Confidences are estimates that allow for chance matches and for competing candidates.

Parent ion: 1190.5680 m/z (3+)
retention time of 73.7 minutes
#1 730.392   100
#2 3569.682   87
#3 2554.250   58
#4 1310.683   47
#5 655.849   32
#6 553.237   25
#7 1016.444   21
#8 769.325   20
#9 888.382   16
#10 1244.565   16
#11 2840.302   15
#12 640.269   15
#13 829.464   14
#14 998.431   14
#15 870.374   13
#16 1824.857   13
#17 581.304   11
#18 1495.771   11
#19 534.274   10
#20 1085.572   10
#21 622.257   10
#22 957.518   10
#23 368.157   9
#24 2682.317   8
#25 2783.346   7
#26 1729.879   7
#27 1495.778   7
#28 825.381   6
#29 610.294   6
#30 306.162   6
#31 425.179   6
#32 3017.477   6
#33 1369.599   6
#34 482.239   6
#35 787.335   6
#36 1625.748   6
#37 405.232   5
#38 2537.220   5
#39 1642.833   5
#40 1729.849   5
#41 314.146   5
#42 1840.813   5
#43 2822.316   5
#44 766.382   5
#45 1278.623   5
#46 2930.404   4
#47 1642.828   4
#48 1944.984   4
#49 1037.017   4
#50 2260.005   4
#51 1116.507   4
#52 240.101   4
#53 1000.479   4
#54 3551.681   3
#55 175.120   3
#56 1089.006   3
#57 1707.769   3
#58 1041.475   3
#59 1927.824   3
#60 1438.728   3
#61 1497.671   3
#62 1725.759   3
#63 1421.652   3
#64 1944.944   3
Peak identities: 730.392: y6, 3569.682: precursor, 2554.250: y22, 1310.683: y11, 655.849: y11(2+), 553.237: b5, 1016.444: b9, 769.325: b7-H2O, 888.382: b8, 2840.302: b25, 640.269: b6, 829.464: y7, 998.431: b9-H2O, 870.374: b8-H2O, 581.304: internal-PQQQV, 1495.771: y13, 534.274: y4, 1085.572: y9, 622.257: b6-H2O, 957.518: y8, 368.157: b3, 2682.317: y23, 2783.346: y24, 1729.879: y15, 610.294: internal-PQQQQ, 306.162: y2, 425.179: b4, 3017.477: y26, 1369.599: b12, 482.239: internal-QPQQ, 787.335: b7, 1625.748: b14, 405.232: y3, 2537.220: y22-NH3, 1642.833: y14, 1729.849: y30(2+), 314.146: internal-QQG, 1840.813: b16, 2822.316: b25-H2O, 2930.404: y25, 1037.017: y18(2+), 2260.005: b20, 240.101: b2, 175.120: y1, 1927.824: b17, 1438.728: y12, 1497.671: b13, 1944.944: y17
Top candidate: [Gln->pyro-Glu]-QQQGQSFTQPQQQQSQSFGQPQQQVPVEVMR 0.99
Molecular formula: C151H233N47O52S | Matched intensity: 89% | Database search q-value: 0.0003 | Neutral mass: 3568.682 Da | Order taken from the database: P10-Q12, S15-Q16, P21-Q22, P26-V27

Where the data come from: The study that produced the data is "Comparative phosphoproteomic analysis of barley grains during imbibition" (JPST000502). Peptides were produced with trypsin as the protease. The instrument in this experiment was TripleTOF 5600.